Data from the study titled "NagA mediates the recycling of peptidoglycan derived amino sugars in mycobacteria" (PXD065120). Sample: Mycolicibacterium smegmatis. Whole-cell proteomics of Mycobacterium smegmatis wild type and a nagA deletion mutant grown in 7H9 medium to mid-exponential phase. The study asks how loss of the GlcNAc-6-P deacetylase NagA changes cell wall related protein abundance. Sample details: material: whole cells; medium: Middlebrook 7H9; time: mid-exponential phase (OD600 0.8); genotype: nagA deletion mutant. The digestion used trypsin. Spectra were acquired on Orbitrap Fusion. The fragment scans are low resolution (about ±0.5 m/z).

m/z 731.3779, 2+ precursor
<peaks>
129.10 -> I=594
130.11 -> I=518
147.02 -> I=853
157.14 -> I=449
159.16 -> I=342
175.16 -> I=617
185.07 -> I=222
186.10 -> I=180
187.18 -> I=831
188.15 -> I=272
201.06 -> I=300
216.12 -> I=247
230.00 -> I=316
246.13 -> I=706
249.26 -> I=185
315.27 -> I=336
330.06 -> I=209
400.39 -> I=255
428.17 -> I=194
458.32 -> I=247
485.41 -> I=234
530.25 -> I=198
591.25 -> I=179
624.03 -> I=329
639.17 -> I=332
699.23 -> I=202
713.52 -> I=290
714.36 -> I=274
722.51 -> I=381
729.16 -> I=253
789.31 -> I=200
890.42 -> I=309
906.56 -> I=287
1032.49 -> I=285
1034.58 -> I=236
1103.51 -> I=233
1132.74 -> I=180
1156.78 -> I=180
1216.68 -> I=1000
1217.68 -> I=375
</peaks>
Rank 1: LAGWQERYPDVK
Confidence: confident, 99%
Mods: none | Elemental formula: C67H100N18O19 | Error: +0.0 ppm | Intensity explained: 47% | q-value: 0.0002
Labelled peaks:
b10+	1216.68
y1+	147.02
y2+	246.13
y1-H2O+	129.10
a2+	157.14
p-H2O++	722.51
b10+ isotope	1217.68
Imm-W	159.16
y10++	639.17
y7+	906.56
a4+	400.39
y4+	458.32
y8+	1034.58
b2+	185.07
b4+	428.17